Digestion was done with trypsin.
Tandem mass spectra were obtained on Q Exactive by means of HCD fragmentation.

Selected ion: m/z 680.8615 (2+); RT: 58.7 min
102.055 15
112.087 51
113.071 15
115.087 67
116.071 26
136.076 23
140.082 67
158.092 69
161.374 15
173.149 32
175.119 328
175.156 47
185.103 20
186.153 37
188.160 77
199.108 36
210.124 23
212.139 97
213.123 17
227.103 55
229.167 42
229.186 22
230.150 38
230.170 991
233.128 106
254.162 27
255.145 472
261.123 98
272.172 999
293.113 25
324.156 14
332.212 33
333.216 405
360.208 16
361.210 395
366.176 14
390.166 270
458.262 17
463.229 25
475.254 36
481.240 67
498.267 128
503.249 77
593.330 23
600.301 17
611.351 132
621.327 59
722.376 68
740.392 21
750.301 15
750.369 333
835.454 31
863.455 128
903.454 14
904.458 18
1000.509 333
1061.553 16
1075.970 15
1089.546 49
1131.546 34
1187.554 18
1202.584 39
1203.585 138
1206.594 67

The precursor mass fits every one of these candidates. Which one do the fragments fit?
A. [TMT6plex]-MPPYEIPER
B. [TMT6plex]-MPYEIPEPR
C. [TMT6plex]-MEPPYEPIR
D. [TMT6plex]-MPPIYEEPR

B fits best. b and y ions matched to peaks: 5 for A, 13 for B, 3 for C and 7 for D.

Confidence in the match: very strong
Annotation: 102.055: imm E, 112.087: imm R-NH3, 136.076: imm Y, 158.092: y1-NH3, 175.119: y1, 199.108: PE-CO internal, 227.103: PE internal, 230.170: cleaved tag, 233.128: PY-CO internal, 254.162: y2-H2O, 255.145: y2-NH3, 261.123: PY internal, 272.172: y2, 293.113: YE internal, 324.156: PEP internal, 333.216: a1, 361.210: b1, 390.166: PYE internal, 458.262: b2, 481.240: y4-NH3, 498.267: y4, 503.249: PYEI internal, 593.330: a3, 600.301: PYEIP internal, 611.351: y5, 621.327: b3, 722.376: y6-H2O, 740.392: y6, 750.369: b4, 835.454: a5, 863.455: b5, 903.454: y7, 1000.509: y8, 1061.553: a7, 1089.546: b7